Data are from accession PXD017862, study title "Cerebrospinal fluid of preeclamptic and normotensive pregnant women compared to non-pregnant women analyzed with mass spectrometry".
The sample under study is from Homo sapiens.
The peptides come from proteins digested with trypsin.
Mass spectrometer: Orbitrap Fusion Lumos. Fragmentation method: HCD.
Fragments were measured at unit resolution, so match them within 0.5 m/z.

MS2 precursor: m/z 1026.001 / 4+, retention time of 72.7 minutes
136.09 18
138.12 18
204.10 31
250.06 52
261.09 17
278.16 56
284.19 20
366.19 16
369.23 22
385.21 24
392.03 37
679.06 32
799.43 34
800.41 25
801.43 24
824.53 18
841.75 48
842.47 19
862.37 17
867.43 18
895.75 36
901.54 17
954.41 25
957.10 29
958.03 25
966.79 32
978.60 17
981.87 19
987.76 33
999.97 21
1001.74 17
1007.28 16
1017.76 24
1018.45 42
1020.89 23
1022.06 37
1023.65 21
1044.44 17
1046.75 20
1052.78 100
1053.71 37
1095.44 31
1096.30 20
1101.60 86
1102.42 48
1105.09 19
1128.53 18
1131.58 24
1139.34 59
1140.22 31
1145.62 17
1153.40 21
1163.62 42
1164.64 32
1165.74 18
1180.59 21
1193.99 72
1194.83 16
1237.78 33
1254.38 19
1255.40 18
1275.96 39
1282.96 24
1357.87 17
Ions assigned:
385.21  y3
1023.65  y9
679.06  y12²⁺
841.75  y15²⁺
1180.59  y21²⁺
1254.38  y22²⁺
1139.34  y29³⁺
278.16  b2
392.03  b3
261.09  b2-NH3
250.06  a2
799.43  y7 or b6
1101.60  y28³⁺ or b27³⁺
136.09  immonium Y
Hits:
1) NYNMYIFPVHWQFGQLDQHPIDGYLSHTELAPLR selected as M+1 [tentative]
2) NYNMYIFPVHWQ[+0.9840]FGQLDQHPIDGYLSHTELAPLR [doubtful]
3) NYN[+0.9840]MYIFPVHWQFGQLDQHPIDGYLSHTELAPLR [doubtful]